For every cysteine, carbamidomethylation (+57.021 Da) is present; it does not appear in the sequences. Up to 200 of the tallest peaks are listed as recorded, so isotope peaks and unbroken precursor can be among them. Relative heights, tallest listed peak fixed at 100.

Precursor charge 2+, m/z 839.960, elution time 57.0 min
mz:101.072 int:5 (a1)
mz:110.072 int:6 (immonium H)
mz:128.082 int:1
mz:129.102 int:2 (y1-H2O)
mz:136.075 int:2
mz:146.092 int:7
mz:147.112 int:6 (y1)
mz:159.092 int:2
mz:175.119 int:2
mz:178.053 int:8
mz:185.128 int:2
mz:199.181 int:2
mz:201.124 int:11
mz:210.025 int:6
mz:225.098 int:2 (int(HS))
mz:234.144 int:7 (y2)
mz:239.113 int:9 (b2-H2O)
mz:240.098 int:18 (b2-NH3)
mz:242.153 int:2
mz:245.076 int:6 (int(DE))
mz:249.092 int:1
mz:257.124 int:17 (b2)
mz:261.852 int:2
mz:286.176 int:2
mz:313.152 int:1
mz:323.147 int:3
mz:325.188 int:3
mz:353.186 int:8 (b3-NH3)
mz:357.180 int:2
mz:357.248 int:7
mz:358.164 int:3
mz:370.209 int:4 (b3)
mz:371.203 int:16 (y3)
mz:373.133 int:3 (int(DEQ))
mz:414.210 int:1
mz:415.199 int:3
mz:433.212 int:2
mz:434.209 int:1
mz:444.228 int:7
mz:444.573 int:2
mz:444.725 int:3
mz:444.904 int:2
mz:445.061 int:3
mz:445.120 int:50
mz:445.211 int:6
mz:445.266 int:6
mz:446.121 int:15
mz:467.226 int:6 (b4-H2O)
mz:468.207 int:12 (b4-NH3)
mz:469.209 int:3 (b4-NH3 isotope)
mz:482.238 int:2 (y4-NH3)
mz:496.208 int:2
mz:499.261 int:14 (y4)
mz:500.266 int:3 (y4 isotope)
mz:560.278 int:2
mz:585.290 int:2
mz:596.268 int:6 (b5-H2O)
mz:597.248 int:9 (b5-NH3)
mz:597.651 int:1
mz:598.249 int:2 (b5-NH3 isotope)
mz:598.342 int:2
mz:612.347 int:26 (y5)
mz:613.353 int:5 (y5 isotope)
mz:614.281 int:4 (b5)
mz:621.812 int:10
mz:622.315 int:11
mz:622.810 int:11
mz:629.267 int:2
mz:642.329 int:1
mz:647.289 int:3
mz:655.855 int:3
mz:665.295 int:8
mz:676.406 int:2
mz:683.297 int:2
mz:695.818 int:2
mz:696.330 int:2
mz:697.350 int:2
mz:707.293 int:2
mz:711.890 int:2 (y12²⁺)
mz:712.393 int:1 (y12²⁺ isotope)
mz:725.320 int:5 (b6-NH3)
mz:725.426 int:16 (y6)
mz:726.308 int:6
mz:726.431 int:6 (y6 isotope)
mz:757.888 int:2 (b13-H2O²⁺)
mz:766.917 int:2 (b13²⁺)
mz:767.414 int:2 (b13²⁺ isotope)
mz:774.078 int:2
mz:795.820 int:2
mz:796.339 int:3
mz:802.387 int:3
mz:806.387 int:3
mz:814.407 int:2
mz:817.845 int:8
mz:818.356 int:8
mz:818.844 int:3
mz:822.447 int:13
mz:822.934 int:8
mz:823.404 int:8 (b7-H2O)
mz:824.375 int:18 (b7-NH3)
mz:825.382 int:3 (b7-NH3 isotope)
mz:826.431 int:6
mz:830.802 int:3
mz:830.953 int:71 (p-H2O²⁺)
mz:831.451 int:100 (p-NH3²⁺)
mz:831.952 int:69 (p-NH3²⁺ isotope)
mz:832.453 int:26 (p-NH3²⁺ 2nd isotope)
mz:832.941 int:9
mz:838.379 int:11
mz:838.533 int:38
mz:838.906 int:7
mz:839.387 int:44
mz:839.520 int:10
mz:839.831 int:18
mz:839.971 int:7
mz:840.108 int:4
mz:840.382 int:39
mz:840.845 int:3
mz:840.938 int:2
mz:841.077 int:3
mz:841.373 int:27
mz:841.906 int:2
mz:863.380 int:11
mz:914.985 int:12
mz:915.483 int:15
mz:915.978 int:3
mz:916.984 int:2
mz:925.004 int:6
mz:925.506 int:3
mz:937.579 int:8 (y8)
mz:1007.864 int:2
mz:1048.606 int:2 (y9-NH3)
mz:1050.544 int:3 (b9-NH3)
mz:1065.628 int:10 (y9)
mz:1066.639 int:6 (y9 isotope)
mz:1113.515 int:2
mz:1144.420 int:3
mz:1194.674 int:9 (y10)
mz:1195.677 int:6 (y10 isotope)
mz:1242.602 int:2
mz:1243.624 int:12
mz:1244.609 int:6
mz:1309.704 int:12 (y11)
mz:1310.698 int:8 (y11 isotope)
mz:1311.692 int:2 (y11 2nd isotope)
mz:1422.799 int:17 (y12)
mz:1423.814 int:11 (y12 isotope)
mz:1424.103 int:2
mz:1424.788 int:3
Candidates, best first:
1) QQLDEQVLLLQHSK [very strong]
Chemical formula: C73H123N21O24 | Calculated mass: 1677.9050 Da | Matched intensity: 50% | Precursor neutral mass: 1677.905 Da

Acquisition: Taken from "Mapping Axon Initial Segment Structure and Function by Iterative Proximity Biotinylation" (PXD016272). Sample from Rattus norvegicus. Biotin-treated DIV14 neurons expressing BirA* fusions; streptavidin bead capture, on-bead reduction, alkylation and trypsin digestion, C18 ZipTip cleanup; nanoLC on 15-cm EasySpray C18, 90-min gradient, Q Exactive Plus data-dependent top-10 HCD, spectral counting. Recorded for this sample: strain: Sprague-Dawley; material: primary hippocampal neurons; extract: streptavidin pull-down of biotinylated proteins. Proteolysis was carried out with trypsin. MS2 fragmentation method: HCD.